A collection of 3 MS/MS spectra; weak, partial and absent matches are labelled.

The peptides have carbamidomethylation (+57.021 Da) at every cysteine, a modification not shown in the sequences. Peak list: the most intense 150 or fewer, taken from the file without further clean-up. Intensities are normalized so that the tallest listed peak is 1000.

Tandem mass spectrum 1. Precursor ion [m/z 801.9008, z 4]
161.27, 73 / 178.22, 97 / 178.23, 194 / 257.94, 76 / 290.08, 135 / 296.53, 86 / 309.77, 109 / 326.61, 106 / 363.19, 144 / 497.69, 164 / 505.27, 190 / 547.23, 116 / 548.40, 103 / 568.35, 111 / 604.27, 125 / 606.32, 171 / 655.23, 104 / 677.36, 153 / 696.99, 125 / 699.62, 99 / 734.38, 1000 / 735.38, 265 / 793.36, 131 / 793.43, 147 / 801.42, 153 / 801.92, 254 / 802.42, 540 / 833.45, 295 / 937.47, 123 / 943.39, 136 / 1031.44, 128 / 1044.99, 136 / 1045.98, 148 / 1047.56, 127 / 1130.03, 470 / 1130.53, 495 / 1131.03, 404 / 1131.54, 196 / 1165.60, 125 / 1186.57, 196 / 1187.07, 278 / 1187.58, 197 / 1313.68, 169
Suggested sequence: M[+15.9949]EGM[+15.9949]KGCPAVLPIDHVYGTLGIVGATTTQR
P(correct): 90%
Modified residues: oxidation on M1 and oxidation on M4; Intensity explained: 58%; Bond coverage: 9 of 29; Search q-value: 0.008
Marked peaks: 497.69 -> b9^2, 505.27 -> y4, 547.23 -> b10^2, 606.32 -> y5, 677.36 -> y6, 696.99 -> b19^3, 734.38 -> y7, 735.38 -> y7 isotope, 833.45 -> y8, 1044.99 -> b19^2, 1047.56 -> y20-H2O^2, 1130.03 -> b21^2, 1130.53 -> b21^2 isotope, 1131.03 -> b21^2 2nd isotope, 1131.54 -> b21^2 3rd isotope, 1186.57 -> b22^2, 1187.07 -> b22^2 isotope, 1187.58 -> b22^2 2nd isotope

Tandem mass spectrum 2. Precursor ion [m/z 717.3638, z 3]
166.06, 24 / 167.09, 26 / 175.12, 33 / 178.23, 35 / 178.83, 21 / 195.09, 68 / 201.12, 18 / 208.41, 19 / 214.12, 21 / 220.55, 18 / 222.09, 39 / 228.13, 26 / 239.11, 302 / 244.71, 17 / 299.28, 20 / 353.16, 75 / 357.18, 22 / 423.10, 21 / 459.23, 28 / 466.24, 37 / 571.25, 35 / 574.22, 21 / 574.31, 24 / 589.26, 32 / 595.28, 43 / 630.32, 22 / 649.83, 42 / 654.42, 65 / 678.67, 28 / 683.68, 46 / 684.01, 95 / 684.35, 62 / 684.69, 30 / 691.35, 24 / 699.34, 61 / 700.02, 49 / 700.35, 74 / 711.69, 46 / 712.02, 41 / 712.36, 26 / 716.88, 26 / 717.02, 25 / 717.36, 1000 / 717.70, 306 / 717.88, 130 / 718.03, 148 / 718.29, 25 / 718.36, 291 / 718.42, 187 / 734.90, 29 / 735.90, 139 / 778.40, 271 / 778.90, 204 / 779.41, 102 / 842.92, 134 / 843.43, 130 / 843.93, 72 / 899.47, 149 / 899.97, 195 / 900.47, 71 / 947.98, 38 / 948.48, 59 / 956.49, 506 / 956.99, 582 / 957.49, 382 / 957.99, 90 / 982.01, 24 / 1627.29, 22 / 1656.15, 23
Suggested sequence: THNLEPYFESFINNLRR
P(correct): 90%
Modified residues: none; Intensity explained: 55%; Bond coverage: 6 of 16; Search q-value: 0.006
Marked peaks: 175.12 -> y1, 228.13 -> int(NL), 239.11 -> b2, 353.16 -> b3, 357.18 -> int(NLE), 466.24 -> b4, 595.28 -> b5, 683.68 -> y16^3, 684.01 -> y16^3 isotope, 684.35 -> y16^3 2nd isotope, 684.69 -> y16^3 3rd isotope, 711.69 -> p-NH3^3, 712.02 -> p-NH3^3 isotope, 712.36 -> p-NH3^3 2nd isotope, 778.40 -> y12^2, 778.90 -> y12^2 isotope, 779.41 -> y12^2 2nd isotope, 842.92 -> y13^2, 843.43 -> y13^2 isotope, 843.93 -> y13^2 2nd isotope, 899.47 -> y14^2, 899.97 -> y14^2 isotope, 900.47 -> y14^2 2nd isotope, 947.98 -> y15-NH3^2, 948.48 -> y15-NH3^2 isotope, 956.49 -> y15^2, 956.99 -> y15^2 isotope, 957.49 -> y15^2 2nd isotope, 957.99 -> y15^2 3rd isotope

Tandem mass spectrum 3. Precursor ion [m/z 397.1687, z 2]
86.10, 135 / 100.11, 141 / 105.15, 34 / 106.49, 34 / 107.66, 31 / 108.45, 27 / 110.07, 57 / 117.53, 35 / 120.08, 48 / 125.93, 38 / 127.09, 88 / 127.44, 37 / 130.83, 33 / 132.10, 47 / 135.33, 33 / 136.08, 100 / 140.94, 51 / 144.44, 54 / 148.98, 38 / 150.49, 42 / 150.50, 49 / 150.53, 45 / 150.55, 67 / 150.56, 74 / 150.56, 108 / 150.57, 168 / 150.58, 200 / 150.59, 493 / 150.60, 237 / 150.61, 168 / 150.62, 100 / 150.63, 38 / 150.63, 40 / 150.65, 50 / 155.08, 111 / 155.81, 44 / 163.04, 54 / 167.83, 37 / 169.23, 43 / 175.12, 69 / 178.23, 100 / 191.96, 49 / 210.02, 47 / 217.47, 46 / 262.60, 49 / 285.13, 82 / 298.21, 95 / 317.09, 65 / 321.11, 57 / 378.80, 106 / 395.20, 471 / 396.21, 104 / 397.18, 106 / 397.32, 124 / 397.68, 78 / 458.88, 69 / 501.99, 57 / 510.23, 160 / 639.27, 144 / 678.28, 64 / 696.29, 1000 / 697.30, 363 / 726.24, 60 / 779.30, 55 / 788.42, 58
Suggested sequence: no peptide assigned

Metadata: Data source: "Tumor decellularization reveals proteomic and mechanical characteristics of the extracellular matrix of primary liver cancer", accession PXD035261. The sample was taken from Homo sapiens. The study characterizes the extracellular matrix of primary liver cancers (hepatocellular carcinoma and cholangiocarcinoma) by decellularizing tumor and adjacent liver tissue and profiling the matrix proteome, alongside mechanical testing. Tumor and adjacent non-tumor matrix scaffolds from patients were analyzed by label-free proteomics, some with repeat injections. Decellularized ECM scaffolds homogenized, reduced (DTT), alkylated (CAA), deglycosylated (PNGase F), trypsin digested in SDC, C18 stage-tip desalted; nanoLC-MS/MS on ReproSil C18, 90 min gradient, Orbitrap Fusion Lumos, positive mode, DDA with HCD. Protease used: trypsin. MS2 spectra: HCD, acquired on Orbitrap Fusion Lumos.